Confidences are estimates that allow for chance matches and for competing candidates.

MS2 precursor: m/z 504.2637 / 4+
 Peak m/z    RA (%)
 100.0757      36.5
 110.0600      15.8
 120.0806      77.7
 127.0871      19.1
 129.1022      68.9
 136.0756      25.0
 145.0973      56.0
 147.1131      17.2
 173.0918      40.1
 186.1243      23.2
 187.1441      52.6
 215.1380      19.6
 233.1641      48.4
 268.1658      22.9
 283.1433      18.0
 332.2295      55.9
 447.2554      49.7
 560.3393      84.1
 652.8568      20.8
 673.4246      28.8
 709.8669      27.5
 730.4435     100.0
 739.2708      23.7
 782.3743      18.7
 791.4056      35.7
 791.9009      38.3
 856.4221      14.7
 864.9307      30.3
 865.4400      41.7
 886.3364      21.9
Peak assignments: y1 147.1131, y3 332.2295, y4 447.2554, y5 560.3393, y6 673.4246, y7 730.4435, y13(2+) 709.8669, y14(2+) 791.4056, y15(2+) 864.9307, b2 173.0918, y1-H2O 129.1022, y15-NH3(2+) 856.4221, b3-H2O 268.1658, a2 145.0973, internal-GK 186.1243, internal-TL-CO 187.1441, internal-TL 215.1380, imm F 120.0806, imm Y 136.0756, y14(2+) M+1 791.9009, y15(2+) M+1 865.4400
Best match: ATLFYDKDCNLGLLDGKK
Confidence: 0.99
Chemical formula: C90H144N22O28S
Calculated mass: 2013.0241 Da
Precursor error: +0.8 ppm
Intensity explained: 80%
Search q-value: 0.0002
Protein match: Ketol-acid reductoisomerase (NADP(+)) (ilvC, A0A4P9C686)
Neutral mass: 2013.026 Da
Stretches of unproven order: A1-T2, D6-L11, G16-K17

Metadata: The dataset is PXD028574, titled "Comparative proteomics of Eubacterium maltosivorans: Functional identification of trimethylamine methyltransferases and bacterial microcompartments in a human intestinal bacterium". Origin (species): Eubacterium maltosivorans. Sample details: material: cells; medium: basal medium with 2.5 g/L peptone and 2.5 g/L yeast extract; time: late exponential phase. The digestion used trypsin. Instrument: Orbitrap Exploris 480, HCD.